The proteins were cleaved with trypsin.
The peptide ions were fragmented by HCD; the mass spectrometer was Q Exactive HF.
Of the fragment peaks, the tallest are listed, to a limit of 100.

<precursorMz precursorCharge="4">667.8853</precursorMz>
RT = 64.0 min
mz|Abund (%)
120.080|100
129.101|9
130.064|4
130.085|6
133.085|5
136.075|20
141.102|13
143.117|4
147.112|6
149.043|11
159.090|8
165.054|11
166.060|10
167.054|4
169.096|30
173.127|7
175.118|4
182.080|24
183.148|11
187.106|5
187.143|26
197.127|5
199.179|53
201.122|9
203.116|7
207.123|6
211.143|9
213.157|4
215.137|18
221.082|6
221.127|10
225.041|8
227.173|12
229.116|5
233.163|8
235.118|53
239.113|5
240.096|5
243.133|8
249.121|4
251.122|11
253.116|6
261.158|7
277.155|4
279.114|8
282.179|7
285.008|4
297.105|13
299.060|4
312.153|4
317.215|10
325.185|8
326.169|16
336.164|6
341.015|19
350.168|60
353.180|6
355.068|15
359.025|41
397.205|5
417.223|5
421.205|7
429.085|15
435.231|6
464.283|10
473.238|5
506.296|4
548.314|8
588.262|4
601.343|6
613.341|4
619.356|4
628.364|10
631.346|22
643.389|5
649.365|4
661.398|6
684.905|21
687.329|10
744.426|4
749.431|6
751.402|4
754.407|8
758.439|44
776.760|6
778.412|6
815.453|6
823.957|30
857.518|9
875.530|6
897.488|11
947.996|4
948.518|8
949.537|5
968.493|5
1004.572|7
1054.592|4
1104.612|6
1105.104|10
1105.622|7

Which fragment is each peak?
147.112: y_1 +K | 317.215: y_3 +GI | 464.283: y_4 +F | 601.343: y_5 +H | 628.364: y_10(2+) | 684.905: y_11(2+) +L | 758.439: y_12(2+) +F | 823.957: y_13(2+) +M | 897.488: y_14(2+) +F | 1104.612: y_18(2+) | 227.173: b_2 +LI | 661.398: b_6 | 875.530: b_8 +LT | 129.101: y_1-18 | 130.085: y_1-17 | 619.356: y_10-18(2+) | 749.431: y_12-18(2+) | 815.453: y_13-17(2+) | 643.389: b_6-18 | 857.518: b_8-18 | 199.179: a_2 | 336.164: internal PHT | 435.231: internal PHTV | 548.314: internal PHTVL | 649.365: internal PHTVLT | 120.080: imm. F | 1105.104: y_18(2+) 13C

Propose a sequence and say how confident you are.
LIPHTVLTFMFLEQLRKHFGIK
Probability: 0.99
Other possibilities: none found